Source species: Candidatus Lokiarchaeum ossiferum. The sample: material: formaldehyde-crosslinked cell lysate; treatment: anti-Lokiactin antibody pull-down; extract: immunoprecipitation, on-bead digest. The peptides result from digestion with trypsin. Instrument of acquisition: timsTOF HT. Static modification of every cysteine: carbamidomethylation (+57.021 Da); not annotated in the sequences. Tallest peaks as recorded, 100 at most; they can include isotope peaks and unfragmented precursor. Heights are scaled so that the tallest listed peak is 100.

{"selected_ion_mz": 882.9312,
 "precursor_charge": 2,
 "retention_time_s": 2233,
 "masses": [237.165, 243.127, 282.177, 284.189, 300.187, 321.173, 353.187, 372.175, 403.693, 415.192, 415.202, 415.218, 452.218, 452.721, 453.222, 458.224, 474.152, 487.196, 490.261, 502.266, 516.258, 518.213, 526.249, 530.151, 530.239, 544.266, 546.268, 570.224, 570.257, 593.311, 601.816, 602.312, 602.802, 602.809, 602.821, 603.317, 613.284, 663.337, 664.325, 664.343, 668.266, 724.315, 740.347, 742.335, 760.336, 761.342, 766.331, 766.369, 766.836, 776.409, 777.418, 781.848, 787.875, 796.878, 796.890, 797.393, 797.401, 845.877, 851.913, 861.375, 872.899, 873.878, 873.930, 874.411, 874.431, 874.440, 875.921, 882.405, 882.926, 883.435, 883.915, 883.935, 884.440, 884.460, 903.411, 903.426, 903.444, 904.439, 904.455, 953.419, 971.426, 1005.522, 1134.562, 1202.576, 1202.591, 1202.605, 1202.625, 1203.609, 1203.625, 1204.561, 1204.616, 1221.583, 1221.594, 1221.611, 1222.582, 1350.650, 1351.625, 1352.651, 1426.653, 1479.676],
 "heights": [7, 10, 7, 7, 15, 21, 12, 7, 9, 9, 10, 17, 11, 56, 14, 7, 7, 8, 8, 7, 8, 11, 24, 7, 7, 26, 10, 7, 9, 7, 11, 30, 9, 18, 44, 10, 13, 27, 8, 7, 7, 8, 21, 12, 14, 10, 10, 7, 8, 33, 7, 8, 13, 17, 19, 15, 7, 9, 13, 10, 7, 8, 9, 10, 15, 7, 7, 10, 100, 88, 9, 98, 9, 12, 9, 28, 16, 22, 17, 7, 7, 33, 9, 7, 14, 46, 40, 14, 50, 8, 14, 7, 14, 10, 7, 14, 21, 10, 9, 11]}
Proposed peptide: TALEESETQLDNISSK (very high, 99%)
Mods: none
Chemical formula: C72H121N19O32
Calculated monoisotopic mass: 1763.8425 Da
Bond coverage: 10 of 15
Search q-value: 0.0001
From protein: Uncharacterized protein (NEF87_002893, A0ABY6HTD0)
Measured neutral mass: 1763.848 Da
Annotated peaks: precursor 2+ = 882.93, precursor 2+ M+2 = 883.94, precursor 2+ M+1 = 883.44, y7 = 776.41, y9 = 1005.52, y6 = 663.34, b5 = 544.27, b5-H2O = 526.25, y13 2+ = 740.35, y3 = 321.17, y14 2+ = 796.89, b4 = 415.22, y8 = 904.46, y14 2+ M+1 = 797.39, precursor-H2O 2+ M+1 = 874.43, y12 = 1350.65, y11 = 1221.59, b7 = 760.34, y14-H2O 2+ = 787.88, b6-H2O = 613.28, b7-H2O = 742.34, y13 = 1479.68, b7 M+1 = 761.34, b8 = 861.38, precursor-NH3 2+ = 874.41, precursor 2+ M+3 = 884.44, precursor-H2O 2+ = 873.93, y10 = 1134.56, b13-H2O = 1426.65, y11-NH3 = 1204.56, int LEE = 372.18, b9-H2O = 971.43, y7 M+1 = 777.42, int TQLD = 458.22, y6 M+1 = 664.34